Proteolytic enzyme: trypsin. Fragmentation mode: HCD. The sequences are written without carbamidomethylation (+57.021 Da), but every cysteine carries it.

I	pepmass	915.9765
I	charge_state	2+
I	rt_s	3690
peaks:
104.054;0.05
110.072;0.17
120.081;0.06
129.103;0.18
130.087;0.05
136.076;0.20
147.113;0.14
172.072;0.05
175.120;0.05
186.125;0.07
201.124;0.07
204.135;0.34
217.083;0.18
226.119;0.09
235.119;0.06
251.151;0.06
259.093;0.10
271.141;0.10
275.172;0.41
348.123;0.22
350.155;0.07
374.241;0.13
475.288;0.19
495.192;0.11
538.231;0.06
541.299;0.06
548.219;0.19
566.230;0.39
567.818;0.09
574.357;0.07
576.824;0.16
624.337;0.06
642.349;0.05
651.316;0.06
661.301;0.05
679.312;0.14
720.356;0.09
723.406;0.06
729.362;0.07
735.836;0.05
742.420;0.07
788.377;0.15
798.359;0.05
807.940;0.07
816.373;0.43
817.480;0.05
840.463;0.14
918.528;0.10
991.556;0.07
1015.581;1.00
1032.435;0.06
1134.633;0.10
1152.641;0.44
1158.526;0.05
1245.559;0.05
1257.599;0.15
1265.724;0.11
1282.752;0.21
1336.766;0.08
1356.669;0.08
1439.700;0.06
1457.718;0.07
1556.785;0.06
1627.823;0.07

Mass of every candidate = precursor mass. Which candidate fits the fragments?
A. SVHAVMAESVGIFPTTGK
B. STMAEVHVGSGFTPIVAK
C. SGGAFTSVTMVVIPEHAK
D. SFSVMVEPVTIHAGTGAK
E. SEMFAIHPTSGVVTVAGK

SEMFAIHPTSGVVTVAGK, candidate E.

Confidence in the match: 0.99
Fragment matches: y1 147.113 | y2 204.135 | y3 275.172 | y4 374.241 | y5 475.288 | y6 574.357 | y9 817.480 | y10 918.528 | y11 1015.581 | y12 1152.641 | y12^2 576.824 | y13 1265.724 | y14 1336.766 | y15^2 742.420 | y16^2 807.940 | b2 217.083 | b3 348.123 | b4 495.192 | b5 566.230 | b6 679.312 | b7 816.373 | b11 1158.526 | b12 1257.599 | b13 1356.669 | b14 1457.718 | b14^2 729.362 | b15 1556.785 | b16 1627.823 | y1-H2O 129.103 | y1-NH3 130.087 | y2-H2O 186.125 | y12-H2O 1134.633 | y12-H2O^2 567.818 | b5-H2O 548.219 | b6-H2O 661.301 | b7-H2O 798.359 | b14-H2O 1439.700 | b14-H2O^2 720.356 | a5 538.231 | a6 651.316 | a7 788.377 | internal VT 201.124 | internal HP 235.119 | internal IH 251.151 | internal MFA 350.155 | internal PTSGVV 541.299 | imm(M) 104.054 | imm(H) 110.072 | imm(F) 120.081